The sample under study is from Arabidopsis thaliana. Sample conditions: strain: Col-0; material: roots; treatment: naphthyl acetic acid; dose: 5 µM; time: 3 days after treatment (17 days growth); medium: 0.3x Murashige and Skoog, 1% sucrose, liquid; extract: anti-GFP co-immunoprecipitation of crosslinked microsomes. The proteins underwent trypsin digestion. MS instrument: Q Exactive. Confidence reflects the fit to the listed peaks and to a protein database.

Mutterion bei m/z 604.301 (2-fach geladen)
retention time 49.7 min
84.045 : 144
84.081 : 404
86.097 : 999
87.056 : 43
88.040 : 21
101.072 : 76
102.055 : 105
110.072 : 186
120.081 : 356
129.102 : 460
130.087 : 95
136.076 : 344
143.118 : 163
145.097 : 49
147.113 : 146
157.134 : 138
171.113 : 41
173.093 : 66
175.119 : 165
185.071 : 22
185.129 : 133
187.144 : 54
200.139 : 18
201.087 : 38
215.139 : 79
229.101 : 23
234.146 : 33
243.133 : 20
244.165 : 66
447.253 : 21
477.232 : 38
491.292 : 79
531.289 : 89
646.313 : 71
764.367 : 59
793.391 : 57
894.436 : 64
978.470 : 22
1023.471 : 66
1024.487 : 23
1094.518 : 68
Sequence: IAETFDENIR (prob. 99%)
Calculated monoisotopic mass: 1206.5881 Da
Precursor neutral mass: 1206.587 Da
Assigned peaks:
y1 +R: 175.119
y4 +ENI: 531.289
y5 +D: 646.313
y6 +F: 793.391
y7 +T: 894.436
y8 +E: 1023.471
y9 +A: 1094.518
b2 +IA: 185.129
a2: 157.134
internal AE-CO: 173.093
internal AE: 201.087
immonium E-H2O: 84.045
immonium L/I: 86.097
immonium N: 87.056
immonium D: 88.040
immonium E: 102.055
immonium F: 120.081